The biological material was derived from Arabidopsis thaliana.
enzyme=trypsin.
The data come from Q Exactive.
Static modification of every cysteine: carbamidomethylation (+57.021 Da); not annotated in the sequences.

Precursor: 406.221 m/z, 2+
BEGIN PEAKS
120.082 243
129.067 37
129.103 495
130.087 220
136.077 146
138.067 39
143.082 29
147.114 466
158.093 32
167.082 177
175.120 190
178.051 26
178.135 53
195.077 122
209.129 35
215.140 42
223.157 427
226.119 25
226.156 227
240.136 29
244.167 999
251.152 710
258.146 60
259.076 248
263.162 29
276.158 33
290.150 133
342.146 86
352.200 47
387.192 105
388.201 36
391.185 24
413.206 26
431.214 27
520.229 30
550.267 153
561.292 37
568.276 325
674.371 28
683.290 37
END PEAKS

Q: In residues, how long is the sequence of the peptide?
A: Its length is 7 residues.

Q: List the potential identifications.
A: HLTTDPK (99%)

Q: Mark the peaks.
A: 147.114 is y1, 244.167 is y2, 561.292 is y5, 674.371 is y6, 251.152 is b2, 352.200 is b3, 568.276 is b5, 129.103 is y1-H2O, 130.087 is y1-NH3, 226.156 is y2-H2O, 550.267 is b5-H2O, 223.157 is a2, 215.140 is LT internal, 431.214 is LTTD internal

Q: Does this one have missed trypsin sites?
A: No site was missed.

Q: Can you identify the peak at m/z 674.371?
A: m/z 674.371 is labelled y6, which refers to the last 6 residues (LTTDPK), charge 1+.